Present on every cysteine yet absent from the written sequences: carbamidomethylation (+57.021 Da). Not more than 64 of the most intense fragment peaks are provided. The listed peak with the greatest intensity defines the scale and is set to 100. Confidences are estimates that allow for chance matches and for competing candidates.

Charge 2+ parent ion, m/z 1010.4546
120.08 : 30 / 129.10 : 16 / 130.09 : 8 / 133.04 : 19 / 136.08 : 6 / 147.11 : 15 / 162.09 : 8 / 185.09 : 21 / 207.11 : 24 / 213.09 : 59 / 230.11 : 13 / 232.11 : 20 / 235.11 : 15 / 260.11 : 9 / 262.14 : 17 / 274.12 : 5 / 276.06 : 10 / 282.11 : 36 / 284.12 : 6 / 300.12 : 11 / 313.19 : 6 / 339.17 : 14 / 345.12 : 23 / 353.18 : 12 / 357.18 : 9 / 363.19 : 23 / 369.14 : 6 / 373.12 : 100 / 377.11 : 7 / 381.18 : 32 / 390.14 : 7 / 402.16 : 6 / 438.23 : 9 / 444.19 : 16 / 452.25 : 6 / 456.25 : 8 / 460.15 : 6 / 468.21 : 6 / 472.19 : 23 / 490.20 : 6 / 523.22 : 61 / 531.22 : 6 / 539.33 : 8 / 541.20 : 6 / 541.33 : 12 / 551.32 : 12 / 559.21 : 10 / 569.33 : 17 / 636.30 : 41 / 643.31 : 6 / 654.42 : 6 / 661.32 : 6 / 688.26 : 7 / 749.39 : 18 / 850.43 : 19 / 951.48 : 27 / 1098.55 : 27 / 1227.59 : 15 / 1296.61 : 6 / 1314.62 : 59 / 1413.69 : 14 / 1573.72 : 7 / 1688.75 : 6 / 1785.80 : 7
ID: FSPDCVSEFTTLLCTDK (confident)
Modifications: only the fixed ones
Molecular formula: C87H134N20O31S2
Mass error: -0.9 ppm
Matched intensity: 75%
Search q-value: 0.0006
Precursor neutral mass: 2018.895 Da
Order not fixed by the main ion series: F1-S2
Peaks accounted for: 120.08: F immonium, 129.10: y1-H2O, 130.09: y1-NH3, 133.04: C(cam) immonium, 147.11: y1, 185.09: int(SP), 207.11: a2, 213.09: int(PD), 232.11: int(CV-CO), 235.11: b2, 260.11: int(CV), 262.14: y2, 274.12: int(LC), 276.06: int(DC), 282.11: int(SPD-H2O), 300.12: int(SPD), 363.19: y3, 373.12: int(PDC), 377.11: int(CTD), 460.15: int(SPDC), 472.19: int(PDCV), 490.20: int(LCTD), 523.22: y4, 559.21: int(PDCVS), 636.30: y5, 688.26: int(PDCVSE), 749.39: y6, 850.43: y7, 951.48: y8, 1098.55: y9, 1227.59: y10, 1296.61: y11-H2O, 1314.62: y11, 1413.69: y12, 1573.72: y13, 1688.75: y14, 1785.80: y15

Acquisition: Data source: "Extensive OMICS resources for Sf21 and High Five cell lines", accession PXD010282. The study's record names Spodoptera frugiperda and Trichoplusia ni. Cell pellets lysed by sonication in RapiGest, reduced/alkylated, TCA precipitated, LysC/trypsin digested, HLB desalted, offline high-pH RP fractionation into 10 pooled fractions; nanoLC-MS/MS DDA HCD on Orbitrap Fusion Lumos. Conditions of this sample: strain: Sf21; material: cells; extract: tryptic peptides, high pH reversed-phase prefractionated; method: MaxQuant Andromeda peak list, HCD FTMS. Peptides were produced with trypsin as the protease. Peaks come from MaxQuant's processed lists, in which most multiply charged fragments are given as 1+.